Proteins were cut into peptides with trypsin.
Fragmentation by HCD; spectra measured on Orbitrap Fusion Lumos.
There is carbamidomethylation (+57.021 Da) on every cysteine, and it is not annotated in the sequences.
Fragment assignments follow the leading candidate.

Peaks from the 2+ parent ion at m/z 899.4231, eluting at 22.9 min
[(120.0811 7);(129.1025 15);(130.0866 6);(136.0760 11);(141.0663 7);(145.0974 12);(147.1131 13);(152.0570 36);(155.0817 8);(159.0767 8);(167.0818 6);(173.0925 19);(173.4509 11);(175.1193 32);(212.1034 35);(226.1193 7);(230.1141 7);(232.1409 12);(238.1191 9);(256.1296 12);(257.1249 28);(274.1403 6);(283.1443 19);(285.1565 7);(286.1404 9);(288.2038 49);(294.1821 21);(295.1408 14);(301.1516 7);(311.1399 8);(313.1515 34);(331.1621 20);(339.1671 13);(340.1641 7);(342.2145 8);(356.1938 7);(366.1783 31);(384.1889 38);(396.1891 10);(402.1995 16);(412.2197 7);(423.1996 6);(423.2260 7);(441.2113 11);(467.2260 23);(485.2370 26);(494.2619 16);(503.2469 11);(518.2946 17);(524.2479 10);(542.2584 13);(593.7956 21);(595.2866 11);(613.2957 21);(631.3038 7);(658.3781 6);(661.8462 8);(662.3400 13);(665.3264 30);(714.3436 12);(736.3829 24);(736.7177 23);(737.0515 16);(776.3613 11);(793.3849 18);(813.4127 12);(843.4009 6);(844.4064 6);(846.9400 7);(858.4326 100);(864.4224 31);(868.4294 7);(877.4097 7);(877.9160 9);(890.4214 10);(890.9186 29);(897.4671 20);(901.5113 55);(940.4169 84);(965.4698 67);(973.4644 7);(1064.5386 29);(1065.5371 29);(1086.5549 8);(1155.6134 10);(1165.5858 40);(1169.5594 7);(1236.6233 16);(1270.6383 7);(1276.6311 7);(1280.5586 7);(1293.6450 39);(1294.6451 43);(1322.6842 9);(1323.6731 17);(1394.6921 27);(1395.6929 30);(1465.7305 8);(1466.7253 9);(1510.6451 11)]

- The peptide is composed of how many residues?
  15 residues long.

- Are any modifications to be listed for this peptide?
  The answer is no.

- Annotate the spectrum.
  120.0811: imm. F | 136.0760: imm. Y | 175.1193: y1 | 283.1443: a2 | 288.2038: y2 | 311.1399: b2 | 384.1889: a3 | 518.2946: y4 | 593.7956: y10++ | 858.4326: y7 | 890.4214: precursor-H2O++ | 890.9186: precursor-NH3++ | 940.4169: b8 | 973.4644: y8 | 1169.5594: y10-NH3 | 1280.5586: b11 | 1510.6451: b13

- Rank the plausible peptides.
  YFTAEGRDPNETELR (confidence 0.99)

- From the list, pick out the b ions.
  b2, b8, b11 and b13.